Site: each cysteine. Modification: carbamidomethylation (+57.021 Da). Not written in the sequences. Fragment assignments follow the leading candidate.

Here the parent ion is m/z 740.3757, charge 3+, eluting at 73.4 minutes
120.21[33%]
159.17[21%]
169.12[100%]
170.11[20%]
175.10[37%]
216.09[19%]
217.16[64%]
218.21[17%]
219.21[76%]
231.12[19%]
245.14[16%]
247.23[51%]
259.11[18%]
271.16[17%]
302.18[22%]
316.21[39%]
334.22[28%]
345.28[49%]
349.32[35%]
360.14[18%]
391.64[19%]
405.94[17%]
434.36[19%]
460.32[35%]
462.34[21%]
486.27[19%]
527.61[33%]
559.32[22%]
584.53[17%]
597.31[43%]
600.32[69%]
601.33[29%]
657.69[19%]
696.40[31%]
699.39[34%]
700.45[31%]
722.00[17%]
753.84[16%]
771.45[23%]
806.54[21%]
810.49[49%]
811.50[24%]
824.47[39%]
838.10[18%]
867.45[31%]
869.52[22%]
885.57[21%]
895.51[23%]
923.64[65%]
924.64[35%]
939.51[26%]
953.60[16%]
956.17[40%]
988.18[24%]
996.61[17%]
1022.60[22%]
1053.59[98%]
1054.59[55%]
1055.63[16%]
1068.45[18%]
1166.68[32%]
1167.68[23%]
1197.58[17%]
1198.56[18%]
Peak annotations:
imm. F	120.21
y1	175.10
a2	219.21
b2	247.23
b3-H2O	316.21
b3	334.22
y8 2+	434.36
y4	460.32
y10 2+	527.61
y5	559.32
y12 2+	657.69
y6	696.40
y13 2+	722.00
y8	867.45
y9	996.61
y10 or b9	1053.59
y11 or b10	1166.68
Top candidate: VFSVNTEEFIGENGHVTALR [confident, 99%]
PTMs: none | Chemical formula: C98H151N27O32 | Mass error: +1.5 ppm | Share of listed intensity explained: 31% | Cleavages seen: 11 of 19 | Protein match: Glutamate synthase, small subunit (MSMEG_6458, A0R683) | Order taken from the database: V1-F2, V4-E7, F9-I10, N13-G14, T17-L19

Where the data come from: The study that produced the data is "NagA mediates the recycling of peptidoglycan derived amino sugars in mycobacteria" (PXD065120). Source species: Mycolicibacterium smegmatis. The sample: material: whole cells; medium: Middlebrook 7H9; time: mid-exponential phase (OD600 0.8); genotype: wild type. Proteins were subjected to digestion with trypsin. Source instrument: Orbitrap Fusion. Fragment masses are of low resolution, good to about 0.5 m/z.